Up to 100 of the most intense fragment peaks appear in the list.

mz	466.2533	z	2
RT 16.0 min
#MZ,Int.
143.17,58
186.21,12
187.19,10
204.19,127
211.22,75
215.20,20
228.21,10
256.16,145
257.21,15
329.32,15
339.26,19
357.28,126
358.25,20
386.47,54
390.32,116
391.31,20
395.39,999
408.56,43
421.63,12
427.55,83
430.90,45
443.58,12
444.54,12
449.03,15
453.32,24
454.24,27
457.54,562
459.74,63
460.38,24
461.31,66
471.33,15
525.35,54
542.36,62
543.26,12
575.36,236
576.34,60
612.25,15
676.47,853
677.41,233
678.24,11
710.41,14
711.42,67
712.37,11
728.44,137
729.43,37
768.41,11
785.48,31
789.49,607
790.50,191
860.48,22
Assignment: AAITNAWGK
Est. probability: 99%
Other contenders: n/a
Modified residues: none
Elemental formula: C42H66N12O12
Share of listed intensity explained: 90%
Bonds covered: 8 of 8
Fragment annotation: 204.19 (y2), 390.32 (y3), 461.31 (y4), 575.36 (y5), 676.47 (y6), 789.49 (y7), 395.39 (y7++), 860.48 (y8), 430.90 (y8++), 143.17 (b2), 256.16 (b3), 357.28 (b4), 471.33 (b5), 542.36 (b6), 728.44 (b7), 785.48 (b8), 453.32 (b5-H2O), 454.24 (b5-NH3), 525.35 (b6-NH3), 711.42 (b7-NH3), 457.54 (prec-H2O++), 358.25 (b4 iso1), 391.31 (y3 iso1), 543.26 (b6 iso1), 576.34 (y5 iso1), 677.41 (y6 iso1), 712.37 (b7-NH3 iso1), 729.43 (b7 iso1), 790.50 (y7 iso1)

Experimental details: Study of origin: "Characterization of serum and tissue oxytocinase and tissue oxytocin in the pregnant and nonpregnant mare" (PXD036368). This sample is of Equus caballus origin. The study characterizes oxytocinase (LNPEP) and oxytocin (OXT) in mares across reproductive states and tissues. For LC-MS/MS, SDS-PAGE gel bands at the expected molecular weights of LNPEP (about 115-150 kDa) and OXT (about 10-17 kDa) were excised from equine tissue extracts to confirm protein identity. Digested with trypsin. Acquisition instrument: Orbitrap Fusion. Fragment m/z values are accurate only to about 0.5.